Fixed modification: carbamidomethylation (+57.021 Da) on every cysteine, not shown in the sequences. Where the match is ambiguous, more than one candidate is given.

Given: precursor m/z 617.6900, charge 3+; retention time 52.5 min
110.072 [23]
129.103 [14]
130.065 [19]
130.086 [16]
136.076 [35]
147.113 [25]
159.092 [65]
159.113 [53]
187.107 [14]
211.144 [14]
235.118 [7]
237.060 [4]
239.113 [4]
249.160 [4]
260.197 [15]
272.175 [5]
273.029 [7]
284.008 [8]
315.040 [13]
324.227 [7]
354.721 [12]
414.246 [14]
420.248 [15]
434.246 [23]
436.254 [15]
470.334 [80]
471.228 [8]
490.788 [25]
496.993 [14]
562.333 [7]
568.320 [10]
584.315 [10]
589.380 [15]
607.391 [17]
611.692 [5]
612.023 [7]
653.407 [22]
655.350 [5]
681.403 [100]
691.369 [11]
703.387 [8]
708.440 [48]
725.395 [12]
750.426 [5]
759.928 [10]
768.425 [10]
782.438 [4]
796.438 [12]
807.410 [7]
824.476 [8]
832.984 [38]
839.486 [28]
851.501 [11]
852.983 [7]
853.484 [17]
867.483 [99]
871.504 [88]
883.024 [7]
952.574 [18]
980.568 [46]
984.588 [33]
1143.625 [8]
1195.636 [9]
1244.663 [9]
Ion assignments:
* 147.11 = y1 +K
* 260.20 = y2 +I
* 470.33 = y4 +PL
* 607.39 = y5 +H
* 708.44 = y6 +T
* 354.72 = y6^2
* 871.50 = y7 +Y
* 436.25 = y7^2
* 984.59 = y8 +L
* 832.98 = y14^2
* 187.11 = b2 +SV
* 414.25 = b4 +AR
* 568.32 = b6 +PG
* 681.40 = b7 +L
* 867.48 = b8 +W
* 434.25 = b8^2
* 980.57 = b9 +L
* 490.79 = b9^2
* 1143.63 = b10 +Y
* 691.37 = b12^2 +TH
* 796.44 = b14^2 +PL
* 852.98 = b15^2 +I
* 129.10 = y1-18
* 130.09 = y1-17
* 853.48 = y7-18
* 824.48 = y14-17^2
* 159.11 = a2
* 653.41 = a7
* 839.49 = a8
* 952.57 = a9
* 611.69 = prec-18^3
* 612.02 = prec-17^3
* 211.14 = int(PL)
* 235.12 = int(HP)
* 239.11 = int(TH)
* 324.23 = int(PLI)
* 110.07 = immonium H
* 136.08 = immonium Y
* 159.09 = immonium W
Best hit: SVARPGLWLYTHPLIK (fairly high)
Molecular formula: C89H139N23O20 | Calculated mass: 1850.0567 Da | Precursor mass error: -4.6 ppm | Backbone bonds with an ion: 11 of 15 | Neutral mass: 1850.048 Da | Stretches of unproven order: S1-V2, A3-R4, P5-G6, P13-L14

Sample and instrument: The sample originates from Homo sapiens. Fragmentation method: HCD.